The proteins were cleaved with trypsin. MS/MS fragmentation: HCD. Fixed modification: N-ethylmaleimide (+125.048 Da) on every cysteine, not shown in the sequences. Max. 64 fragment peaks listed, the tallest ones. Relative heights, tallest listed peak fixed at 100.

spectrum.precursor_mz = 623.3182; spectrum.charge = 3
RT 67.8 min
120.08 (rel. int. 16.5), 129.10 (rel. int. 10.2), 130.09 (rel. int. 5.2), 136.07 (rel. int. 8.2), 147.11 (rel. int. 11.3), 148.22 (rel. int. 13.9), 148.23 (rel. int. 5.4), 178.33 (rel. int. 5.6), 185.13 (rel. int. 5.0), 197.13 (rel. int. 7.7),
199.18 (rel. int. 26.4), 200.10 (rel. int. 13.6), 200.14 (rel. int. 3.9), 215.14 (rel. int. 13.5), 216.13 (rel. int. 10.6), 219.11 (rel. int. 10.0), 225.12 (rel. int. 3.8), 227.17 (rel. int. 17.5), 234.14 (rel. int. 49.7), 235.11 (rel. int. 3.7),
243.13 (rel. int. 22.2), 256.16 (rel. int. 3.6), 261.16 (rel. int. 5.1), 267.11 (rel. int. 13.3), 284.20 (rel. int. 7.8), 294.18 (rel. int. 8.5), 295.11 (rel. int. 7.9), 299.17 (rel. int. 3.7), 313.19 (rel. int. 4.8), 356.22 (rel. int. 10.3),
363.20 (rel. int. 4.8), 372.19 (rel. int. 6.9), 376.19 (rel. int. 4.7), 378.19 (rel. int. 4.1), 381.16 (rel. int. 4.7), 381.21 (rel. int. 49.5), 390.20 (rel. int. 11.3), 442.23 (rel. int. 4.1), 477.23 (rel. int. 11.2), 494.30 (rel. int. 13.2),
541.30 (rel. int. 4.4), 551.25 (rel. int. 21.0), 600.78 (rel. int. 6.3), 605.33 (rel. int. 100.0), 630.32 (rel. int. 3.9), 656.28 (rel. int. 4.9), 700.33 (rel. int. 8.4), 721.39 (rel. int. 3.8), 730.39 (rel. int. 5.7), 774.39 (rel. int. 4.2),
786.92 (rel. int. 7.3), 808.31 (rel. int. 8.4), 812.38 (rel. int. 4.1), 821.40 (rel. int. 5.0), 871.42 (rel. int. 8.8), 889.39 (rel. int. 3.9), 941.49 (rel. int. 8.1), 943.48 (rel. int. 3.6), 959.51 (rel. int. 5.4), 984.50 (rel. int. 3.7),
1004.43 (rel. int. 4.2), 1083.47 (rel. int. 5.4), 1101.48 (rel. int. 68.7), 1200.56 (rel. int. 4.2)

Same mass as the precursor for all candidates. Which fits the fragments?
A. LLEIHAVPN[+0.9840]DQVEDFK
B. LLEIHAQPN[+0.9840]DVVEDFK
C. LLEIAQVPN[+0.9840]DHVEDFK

The answer is C, LLEIAQVPN[+0.9840]DHVEDFK.

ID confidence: very high
Interpreted peaks: imm F (120.08), y1-18 (129.10), y1-17 (130.09), y1 (147.11), a2 (199.18), b2 (227.17), y2 (294.18), AQV internal (299.17), IAQ internal (313.19), b3 (356.22), y9(2+) (551.25), y10(2+) (600.78), y12(2+) (700.33), b13(2+) (730.39), y6 (774.39), y14-18(2+) (812.38), y14(2+) (821.40), y7 (889.39), y8 (1004.43), y9-18 (1083.47), y9 (1101.48), y10 (1200.56)